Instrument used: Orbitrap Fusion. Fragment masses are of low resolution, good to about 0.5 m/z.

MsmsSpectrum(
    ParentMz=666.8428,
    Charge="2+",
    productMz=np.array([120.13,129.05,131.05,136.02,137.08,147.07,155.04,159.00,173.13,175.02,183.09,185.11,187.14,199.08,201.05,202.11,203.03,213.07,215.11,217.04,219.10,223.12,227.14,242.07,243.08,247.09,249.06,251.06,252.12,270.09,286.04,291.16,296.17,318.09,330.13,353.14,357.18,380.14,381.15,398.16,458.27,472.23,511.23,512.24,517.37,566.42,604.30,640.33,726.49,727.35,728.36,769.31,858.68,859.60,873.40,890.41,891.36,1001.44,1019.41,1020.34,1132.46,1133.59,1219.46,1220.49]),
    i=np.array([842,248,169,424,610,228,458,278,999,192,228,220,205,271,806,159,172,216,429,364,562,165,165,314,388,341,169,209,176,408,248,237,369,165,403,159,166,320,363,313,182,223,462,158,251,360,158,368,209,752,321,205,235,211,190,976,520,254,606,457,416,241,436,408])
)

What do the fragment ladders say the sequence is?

Charge 2+ and m/z 666.8428 put the neutral mass of the precursor at 1331.671 Da.

y ions: C-terminus first, starting mass water plus a proton (19.018):
y 155.04: +136.02 = a stretch of undetermined residues
y 270.09: +115.05 = D
y 398.16: +128.07 = K/Q
y 511.23: +113.07 = L/I
y 640.33: +129.10 = E
y 727.35: +87.02 = S
y 890.41: +163.06 = Y
y 1019.41: +129.00 = E
y 1132.46: +113.05 = L/I
y 1219.46: +87.00 = S
From the final y ion to the full peptide (MH+): 113.22 = L/I

Together the steps give LSLEYSEL(K/Q)D(136.02 Da), with each open stretch written as its mass. L stands for leucine or isoleucine, which have the same mass.

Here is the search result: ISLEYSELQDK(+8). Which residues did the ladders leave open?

136.02: K(+8), 136.109 by calculation
Peptide mass: 1331.670 Da (calculated).

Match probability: 99%
Peak identities:
155.04,y1
270.09,y2
398.16,y3
511.23,y4
640.33,y5
727.35,y6
890.41,y7
1019.41,y8
1132.46,y9
1219.46,y10
201.05,b2
137.08,y1-H2O
873.40,y7-NH3
1001.44,y8-H2O
183.09,b2-H2O
296.17,b3-H2O
173.13,a2
286.04,a3
136.02,Y immonium
512.24,y4 M+1
728.36,y6 M+1
891.36,y7 M+1
1020.34,y8 M+1
1133.59,y9 M+1
1220.49,y10 M+1